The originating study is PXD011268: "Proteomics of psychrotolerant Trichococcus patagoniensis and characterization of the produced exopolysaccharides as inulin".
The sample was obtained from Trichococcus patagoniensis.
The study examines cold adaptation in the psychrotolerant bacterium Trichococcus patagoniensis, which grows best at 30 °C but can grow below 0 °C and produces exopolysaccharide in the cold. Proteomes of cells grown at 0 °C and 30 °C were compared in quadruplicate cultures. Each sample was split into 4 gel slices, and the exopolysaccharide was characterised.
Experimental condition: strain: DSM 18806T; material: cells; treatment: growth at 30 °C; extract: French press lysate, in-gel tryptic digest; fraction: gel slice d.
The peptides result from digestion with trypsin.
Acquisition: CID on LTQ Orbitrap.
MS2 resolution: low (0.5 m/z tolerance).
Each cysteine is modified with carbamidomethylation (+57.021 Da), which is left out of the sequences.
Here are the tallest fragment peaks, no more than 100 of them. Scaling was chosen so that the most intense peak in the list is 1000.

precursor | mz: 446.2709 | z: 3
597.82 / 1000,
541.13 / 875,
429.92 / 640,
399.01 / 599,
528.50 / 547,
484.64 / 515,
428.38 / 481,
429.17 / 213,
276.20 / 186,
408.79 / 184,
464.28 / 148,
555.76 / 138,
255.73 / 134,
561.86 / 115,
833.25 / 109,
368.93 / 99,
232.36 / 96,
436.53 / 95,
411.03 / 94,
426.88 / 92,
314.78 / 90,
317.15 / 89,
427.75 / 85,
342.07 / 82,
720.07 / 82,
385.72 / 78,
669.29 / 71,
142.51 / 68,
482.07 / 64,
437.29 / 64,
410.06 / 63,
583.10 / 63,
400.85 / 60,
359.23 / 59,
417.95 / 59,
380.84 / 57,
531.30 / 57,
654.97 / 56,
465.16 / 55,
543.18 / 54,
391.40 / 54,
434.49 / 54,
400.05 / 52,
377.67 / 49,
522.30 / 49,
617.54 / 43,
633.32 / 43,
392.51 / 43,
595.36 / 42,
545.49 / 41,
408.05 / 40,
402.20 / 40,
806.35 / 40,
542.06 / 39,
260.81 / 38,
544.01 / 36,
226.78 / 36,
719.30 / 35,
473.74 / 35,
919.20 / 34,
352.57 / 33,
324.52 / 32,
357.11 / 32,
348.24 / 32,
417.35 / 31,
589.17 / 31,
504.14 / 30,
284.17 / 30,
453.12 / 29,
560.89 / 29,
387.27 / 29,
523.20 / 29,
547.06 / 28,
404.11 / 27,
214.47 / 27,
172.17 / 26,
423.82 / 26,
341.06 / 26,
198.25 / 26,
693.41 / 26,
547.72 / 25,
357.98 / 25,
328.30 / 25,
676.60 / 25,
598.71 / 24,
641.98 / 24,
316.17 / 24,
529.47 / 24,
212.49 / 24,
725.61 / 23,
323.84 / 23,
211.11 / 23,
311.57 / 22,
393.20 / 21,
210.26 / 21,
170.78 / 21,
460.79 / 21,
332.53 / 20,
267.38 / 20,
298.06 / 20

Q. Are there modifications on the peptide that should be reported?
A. No, there is none to report.

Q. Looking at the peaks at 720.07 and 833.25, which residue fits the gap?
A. Delta = 113.18; match: leucine or isoleucine (L/I) (residue mass 113.08).

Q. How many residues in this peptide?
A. 12 residues long.

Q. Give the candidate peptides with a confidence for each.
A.
* AAIIITHIIDTR, 0.99

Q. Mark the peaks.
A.
mz,ion
597.82,y10^2
541.13,y9^2
399.01,y10^3
484.64,y8^2
428.38,y7^2
255.73,b3
833.25,b8
368.93,b4
720.07,b7
482.07,b5
583.10,b6
504.14,y4

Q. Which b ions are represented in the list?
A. b3, b4, b5, b6, b7 and b8.

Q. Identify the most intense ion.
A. m/z 597.82 corresponds to y10^2, i.e. the last 10 residues (IIITHIIDTR), charge 2+.